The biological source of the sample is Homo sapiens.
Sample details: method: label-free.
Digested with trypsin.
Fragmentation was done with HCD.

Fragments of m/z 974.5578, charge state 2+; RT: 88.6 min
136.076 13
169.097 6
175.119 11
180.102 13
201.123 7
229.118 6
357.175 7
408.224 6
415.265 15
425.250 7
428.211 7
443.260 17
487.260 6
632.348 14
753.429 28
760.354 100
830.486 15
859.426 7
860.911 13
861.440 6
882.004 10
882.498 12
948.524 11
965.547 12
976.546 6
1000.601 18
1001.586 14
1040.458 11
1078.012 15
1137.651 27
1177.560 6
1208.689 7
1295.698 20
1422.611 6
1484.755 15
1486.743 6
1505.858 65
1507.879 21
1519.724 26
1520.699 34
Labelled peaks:
* 175.119 = y1 +R
* 632.348 = y5
* 830.486 = y7 +VV
* 1000.601 = y9 +GI
* 1137.651 = y10 +H
* 1208.689 = y11 +A
* 1505.858 = y14 +PLS
* 753.429 = y14^2
* 882.004 = y17^2 +GSL
* 443.260 = b5
* 948.524 = b10
* 169.097 = b2-NH3
* 425.250 = b5-H2O
* 415.265 = a5
* 965.547 = p-H2O^2
* 201.123 = int SL
* 882.498 = y17^2 13C
Shortlist:
1. GKGSLPLSAHGIVVAWLSR [0.99]
Modified residues: none
Calculated monoisotopic mass: 1947.1054 Da
Bonds covered: 8 of 18
Species: Homo sapiens
Neutral mass: 1947.101 Da